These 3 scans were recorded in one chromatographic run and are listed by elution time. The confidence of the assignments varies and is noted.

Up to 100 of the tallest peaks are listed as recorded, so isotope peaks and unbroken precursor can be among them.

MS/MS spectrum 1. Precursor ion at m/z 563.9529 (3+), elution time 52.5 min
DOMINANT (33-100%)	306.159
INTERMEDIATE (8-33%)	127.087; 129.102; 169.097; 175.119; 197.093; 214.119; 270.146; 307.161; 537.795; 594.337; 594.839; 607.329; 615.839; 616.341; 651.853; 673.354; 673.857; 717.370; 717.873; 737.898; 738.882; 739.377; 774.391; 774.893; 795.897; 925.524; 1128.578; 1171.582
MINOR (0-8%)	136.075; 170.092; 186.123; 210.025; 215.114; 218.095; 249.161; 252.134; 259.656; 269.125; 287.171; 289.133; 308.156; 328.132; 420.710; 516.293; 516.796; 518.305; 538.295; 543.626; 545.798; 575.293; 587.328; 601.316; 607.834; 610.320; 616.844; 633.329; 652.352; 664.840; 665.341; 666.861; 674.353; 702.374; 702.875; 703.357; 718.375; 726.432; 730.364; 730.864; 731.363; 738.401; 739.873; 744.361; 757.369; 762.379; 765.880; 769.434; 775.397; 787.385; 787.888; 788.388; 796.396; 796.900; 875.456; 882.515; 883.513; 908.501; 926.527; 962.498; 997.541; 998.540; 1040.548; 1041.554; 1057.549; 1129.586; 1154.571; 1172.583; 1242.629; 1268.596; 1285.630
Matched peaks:
- 175.119: y1 +R
- 306.159: y2 +M
- 537.795: y9²⁺
- 587.328: y10²⁺ +V
- 615.839: y11²⁺ +G
- 673.354: y12²⁺ +D
- 795.897: y14²⁺ +NM
- 214.119: b2 +VN
- 289.133: y2-NH3
- 1057.549: y9-NH3
- 607.329: y11-NH3²⁺
- 664.840: y12-NH3²⁺
- 730.364: y13-NH3²⁺
- 787.385: y14-NH3²⁺
- 197.093: b2-NH3
- 328.132: b3-NH3
- 186.123: a2
- 307.161: y2 M+1
- 538.295: y9²⁺ M+1
- 607.834: y11-NH3²⁺ M+1
- 616.341: y11²⁺ M+1
- 616.844: y11²⁺ M+2
- 665.341: y12-NH3²⁺ M+1
- 673.857: y12²⁺ M+1
- 674.353: y12²⁺ M+2
- 730.864: y13-NH3²⁺ M+1
- 731.363: y13-NH3²⁺ M+2
- 787.888: y14-NH3²⁺ M+1
- 788.388: y14-NH3²⁺ M+2
- 796.396: y14²⁺ M+1
- 796.900: y14²⁺ M+2
Top candidate: VNMDGVGIGRK[Carbamyl]VDMR
Match probability: 75%
Other candidates: none

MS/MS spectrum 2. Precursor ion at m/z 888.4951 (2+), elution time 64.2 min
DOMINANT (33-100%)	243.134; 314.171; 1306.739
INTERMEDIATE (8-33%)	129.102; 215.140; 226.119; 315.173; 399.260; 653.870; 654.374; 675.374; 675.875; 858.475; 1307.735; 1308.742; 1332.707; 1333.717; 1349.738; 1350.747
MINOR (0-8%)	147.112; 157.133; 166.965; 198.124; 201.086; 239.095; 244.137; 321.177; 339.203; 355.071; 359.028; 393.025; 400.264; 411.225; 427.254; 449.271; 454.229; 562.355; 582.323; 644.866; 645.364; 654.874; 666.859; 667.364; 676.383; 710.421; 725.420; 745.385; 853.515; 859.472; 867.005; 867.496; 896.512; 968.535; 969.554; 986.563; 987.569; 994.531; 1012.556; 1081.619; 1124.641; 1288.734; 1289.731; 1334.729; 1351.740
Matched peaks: no ion series assigned
Top candidate: unknown

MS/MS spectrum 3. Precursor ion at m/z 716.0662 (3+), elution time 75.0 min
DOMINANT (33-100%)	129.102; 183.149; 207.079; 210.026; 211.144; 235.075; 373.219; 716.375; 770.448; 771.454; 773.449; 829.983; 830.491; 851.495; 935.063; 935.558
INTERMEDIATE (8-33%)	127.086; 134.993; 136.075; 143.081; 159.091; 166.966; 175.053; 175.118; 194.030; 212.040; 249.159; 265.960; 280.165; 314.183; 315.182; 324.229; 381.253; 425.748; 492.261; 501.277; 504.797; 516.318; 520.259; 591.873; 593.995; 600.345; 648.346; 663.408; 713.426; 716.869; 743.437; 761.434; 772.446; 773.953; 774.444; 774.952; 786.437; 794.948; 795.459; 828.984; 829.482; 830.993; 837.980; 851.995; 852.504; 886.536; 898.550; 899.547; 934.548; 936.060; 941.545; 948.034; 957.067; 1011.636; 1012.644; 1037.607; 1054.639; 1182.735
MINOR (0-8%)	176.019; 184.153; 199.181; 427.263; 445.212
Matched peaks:
- 175.118: y1 +R
- 373.219: y3 +PT
- 501.277: y4 +Q
- 600.345: y5 +V
- 713.426: y6 +L
- 770.448: y7 +G
- 941.545: y8 +K[Carbamyl]
- 1054.639: y9 +I
- 1182.735: y10 +K
- 591.873: y10²⁺
- 794.948: y13²⁺ +GYW
- 851.495: y14²⁺ +L
- 235.075: b2 +M[Oxidation]S
- 445.212: b4 +PI
- 1037.607: y9-NH3
- 786.437: y13-NH3²⁺
- 948.034: y16-NH3²⁺
- 207.079: a2
- 324.229: PIL internal
- 136.075: immonium Y
- 159.091: immonium W
- 771.454: y7 M+1
- 851.995: y14²⁺ M+1
- 852.504: y14²⁺ M+2
Top candidate: M[Oxidation]SPILGYWKIK[Carbamyl]GLVQPTR
Match probability: 55%
Other candidates: [Carbamyl]-M[Oxidation]SPILGYWKIKGLVQPTR - 20%; M[Oxidation]SPILGYWK[Carbamyl]IKGLVQPTR - 15%
Same sequence; the site is what is uncertain.

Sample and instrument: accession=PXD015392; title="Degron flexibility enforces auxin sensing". The sample derives from Arabidopsis thaliana. In vitro ubiquitylation reactions stopped with urea, reduced and alkylated (or not), trypsin digested, desalted; C18 nano-LC 120 min gradient on Q Exactive Plus, Top10 DDA HCD; GG/LRGG remnant search. The peptides come from proteins digested with trypsin. MS used: Q Exactive Plus.